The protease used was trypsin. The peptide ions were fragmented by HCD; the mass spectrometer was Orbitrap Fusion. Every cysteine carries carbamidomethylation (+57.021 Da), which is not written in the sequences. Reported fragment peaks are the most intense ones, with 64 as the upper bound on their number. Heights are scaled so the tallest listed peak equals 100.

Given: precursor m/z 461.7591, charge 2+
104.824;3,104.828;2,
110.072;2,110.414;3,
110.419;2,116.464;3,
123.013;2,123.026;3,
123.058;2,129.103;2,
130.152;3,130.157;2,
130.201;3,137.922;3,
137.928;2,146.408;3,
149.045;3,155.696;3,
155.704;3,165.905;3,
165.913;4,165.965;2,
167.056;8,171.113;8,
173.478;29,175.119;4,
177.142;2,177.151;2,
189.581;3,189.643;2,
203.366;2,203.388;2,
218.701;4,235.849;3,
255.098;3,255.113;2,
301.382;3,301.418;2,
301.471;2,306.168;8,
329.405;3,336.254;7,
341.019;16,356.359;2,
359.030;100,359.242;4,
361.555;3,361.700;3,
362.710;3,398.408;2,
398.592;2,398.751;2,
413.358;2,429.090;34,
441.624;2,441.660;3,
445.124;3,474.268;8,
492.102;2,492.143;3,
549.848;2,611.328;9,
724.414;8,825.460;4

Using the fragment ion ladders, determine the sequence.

Precursor: m/z 461.7591; charge: 2+; neutral mass: 921.504 Da.

y ions in order from the C-terminus, measured from water plus a proton (19.018):
y1 175.119: +156.101 = R
y3 359.242: +184.123 = possibly A + L/I
y4 474.268: +115.026 = D
y5 611.328: +137.060 = H
y6 724.414: +113.086 = L/I
y7 825.460: +101.046 = T
Subtract the last y ion from the whole peptide (MH+): 97.05 = P

From these steps alone: PTLHD<184.123>R. L is written for L/I.

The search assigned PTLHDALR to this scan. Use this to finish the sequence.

184.123 Da is AL, whose residues add up to 184.121.
Calculated mass 921.503 Da; observed 921.504 Da.

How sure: 99%
Explained peaks:
110.072 imm(H)
171.113 a2
175.119 y1
306.168 y5(2+)
359.242 y3
362.710 y6(2+)
474.268 y4
611.328 y5
724.414 y6
825.460 y7